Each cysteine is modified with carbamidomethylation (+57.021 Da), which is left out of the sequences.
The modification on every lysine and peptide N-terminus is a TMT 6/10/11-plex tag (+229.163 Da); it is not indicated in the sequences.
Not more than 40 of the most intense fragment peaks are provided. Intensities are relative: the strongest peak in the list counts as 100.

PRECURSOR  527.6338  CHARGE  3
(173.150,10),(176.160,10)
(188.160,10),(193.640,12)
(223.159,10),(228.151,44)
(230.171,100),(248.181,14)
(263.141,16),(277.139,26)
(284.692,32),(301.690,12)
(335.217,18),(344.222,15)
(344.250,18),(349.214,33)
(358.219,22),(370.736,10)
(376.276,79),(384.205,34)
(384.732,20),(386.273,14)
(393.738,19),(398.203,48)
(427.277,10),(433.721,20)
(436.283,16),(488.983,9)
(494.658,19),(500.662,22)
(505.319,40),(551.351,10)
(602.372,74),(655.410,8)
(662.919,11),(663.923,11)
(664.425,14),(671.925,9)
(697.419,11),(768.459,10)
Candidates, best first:
* RS[Phospho]LEAIPEK - 0.99
Mods: phosphorylation on S2; Chemical formula: C61[13C]8H120N15[15N]2O22P; Error: +3.5 ppm; Explained intensity: 63%; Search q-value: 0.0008; Protein's organism: Mus musculus; Observed mass: 1579.880 Da
Annotation: b1++ 193.640, b2-H3PO4++ 228.151, intact tag 230.171, b2++ 277.139, b3-H3PO4++ 284.692, y3++ 301.690, b4-H3PO4++ 349.214, y1 376.276, b5-H3PO4++ 384.732, b1 386.273, b4++ 398.203, b5++ 433.721, y2 505.319, y3 602.372, b4-H3PO4 697.419, b5-H3PO4 768.459

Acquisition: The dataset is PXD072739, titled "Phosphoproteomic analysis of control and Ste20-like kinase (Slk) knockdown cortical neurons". Sample source (organism): Mus musculus. Experimental condition: material: cultured cortical neurons; time: 14-15 days in vitro; medium: Basal Medium Eagle with B-27, FBS, glucose, L-glutamine; extract: phosphopeptide enrichment; mixed conditions: control vector (channels 126-128C) and Slk knockdown shRNA (channels 129N-131). The protease here was trypsin. Fragmentation by HCD; spectra measured on Q Exactive.